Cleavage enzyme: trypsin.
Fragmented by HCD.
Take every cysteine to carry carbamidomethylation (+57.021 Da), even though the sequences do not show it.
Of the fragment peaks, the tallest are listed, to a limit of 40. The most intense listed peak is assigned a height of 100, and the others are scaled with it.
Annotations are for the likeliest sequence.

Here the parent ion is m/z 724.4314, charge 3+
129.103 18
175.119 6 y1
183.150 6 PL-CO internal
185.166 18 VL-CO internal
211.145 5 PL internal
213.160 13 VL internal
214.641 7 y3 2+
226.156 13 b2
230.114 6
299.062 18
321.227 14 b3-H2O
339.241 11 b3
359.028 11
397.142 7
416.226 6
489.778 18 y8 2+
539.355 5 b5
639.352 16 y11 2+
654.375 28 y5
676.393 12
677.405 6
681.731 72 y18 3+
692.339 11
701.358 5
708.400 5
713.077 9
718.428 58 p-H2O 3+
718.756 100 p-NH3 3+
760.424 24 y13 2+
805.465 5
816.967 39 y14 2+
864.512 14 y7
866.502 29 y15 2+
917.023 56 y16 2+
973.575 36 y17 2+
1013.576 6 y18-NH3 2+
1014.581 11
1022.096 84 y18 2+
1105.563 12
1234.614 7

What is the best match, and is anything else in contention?
* KPLTVLNKGLENPLPERPR (confidence 0.99)